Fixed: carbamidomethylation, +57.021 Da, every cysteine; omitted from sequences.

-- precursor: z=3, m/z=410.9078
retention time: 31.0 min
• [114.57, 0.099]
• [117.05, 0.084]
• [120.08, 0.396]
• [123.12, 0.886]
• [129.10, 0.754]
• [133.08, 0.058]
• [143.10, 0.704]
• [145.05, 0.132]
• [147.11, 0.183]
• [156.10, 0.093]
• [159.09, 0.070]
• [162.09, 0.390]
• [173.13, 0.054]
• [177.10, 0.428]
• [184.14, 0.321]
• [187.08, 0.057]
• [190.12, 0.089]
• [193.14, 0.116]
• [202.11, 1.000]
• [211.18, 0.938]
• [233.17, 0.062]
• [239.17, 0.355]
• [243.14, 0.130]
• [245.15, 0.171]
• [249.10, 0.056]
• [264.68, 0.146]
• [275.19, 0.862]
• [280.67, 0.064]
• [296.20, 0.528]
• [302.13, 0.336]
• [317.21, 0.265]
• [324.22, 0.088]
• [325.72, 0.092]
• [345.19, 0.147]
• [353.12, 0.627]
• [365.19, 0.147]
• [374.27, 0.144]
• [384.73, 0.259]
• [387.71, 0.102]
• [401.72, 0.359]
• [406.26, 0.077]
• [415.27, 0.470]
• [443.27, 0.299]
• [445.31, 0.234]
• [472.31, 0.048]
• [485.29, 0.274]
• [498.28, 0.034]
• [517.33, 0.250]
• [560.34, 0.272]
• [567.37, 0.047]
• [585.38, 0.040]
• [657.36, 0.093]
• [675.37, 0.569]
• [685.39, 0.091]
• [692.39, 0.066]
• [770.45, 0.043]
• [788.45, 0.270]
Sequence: (+26)-LVGFIDDAVKK
Confidence: 0.85
Calculated monoisotopic mass: 1229.7020 Da; Intensity explained: 27%; From protein: Apolipoprotein B-100 (APOB, P04114); Position in protein: 2393-2403; Organism: Homo sapiens; Observed mass: 1229.702 Da; Order not shown by the fragments: L1-V2, D7-A8, V9-K11
Annotation:
mz,ion
120.08,Imm-F
211.18,a2
239.17,b2
280.67,y5^2
296.20,b3
374.27,y3
443.27,b4
560.34,y5
657.36,y6-18
675.37,y6
770.45,y7-18
788.45,y7

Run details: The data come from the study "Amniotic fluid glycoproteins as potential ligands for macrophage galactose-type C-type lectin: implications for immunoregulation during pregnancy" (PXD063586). Sample species: Homo sapiens. Sample details: material: amniotic fluid. Peptides were generated by digestion with trypsin. Recorded on Orbitrap Exploris 480.